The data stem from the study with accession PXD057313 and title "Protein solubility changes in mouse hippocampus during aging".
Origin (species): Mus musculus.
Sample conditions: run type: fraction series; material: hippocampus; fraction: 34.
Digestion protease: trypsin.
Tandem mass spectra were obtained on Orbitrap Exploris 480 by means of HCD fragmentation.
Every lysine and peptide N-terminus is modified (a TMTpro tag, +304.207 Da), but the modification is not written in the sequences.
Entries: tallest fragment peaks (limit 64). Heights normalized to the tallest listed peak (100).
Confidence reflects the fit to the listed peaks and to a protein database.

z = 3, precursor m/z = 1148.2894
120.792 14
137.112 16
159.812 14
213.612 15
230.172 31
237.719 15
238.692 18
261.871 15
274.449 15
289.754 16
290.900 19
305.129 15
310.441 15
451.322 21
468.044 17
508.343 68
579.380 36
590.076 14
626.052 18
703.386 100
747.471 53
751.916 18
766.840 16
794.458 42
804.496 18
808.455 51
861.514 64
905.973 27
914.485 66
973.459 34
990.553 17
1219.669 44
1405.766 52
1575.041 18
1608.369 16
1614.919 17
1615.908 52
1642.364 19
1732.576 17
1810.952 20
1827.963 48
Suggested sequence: SEGHEEKPLPPAQSQTQEGGPAAGK (confidence 99%)
Formula: C130[13C]21H243N35[15N]6O49 | Calculated monoisotopic mass: 3441.8310 Da | Intensity explained: 66% | Backbone bonds with an ion: 12 of 24 | Order not fixed by the main ion series: S1-E6, P10-Q15, T16-Q17, P21-A22
Peak labels:
120.792 14 unassigned
137.112 16 unassigned
159.812 14 unassigned
213.612 15 unassigned
230.172 31 unassigned
237.719 15 unassigned
238.692 18 unassigned
261.871 15 unassigned
274.449 15 unassigned
289.754 16 unassigned
290.900 19 unassigned
305.129 15 unassigned
310.441 15 unassigned
451.322 21 y1
468.044 17 unassigned
508.343 68 y2
579.380 36 y3
590.076 14 unassigned
626.052 18 unassigned
703.386 100 b7(2+)
747.471 53 y5
751.916 18 b8(2+)
766.840 16 unassigned
794.458 42 unassigned
804.496 18 y6
808.455 51 b9(2+)
861.514 64 y7
905.973 27 y16-NH3(2+)
914.485 66 y16(2+)
973.459 34 b6
990.553 17 y8
1219.669 44 y10
1405.766 52 b7
1575.041 18 unassigned
1608.369 16 unassigned
1614.919 17 unassigned
1615.908 52 b9
1642.364 19 unassigned
1732.576 17 unassigned
1810.952 20 y16-NH3
1827.963 48 y16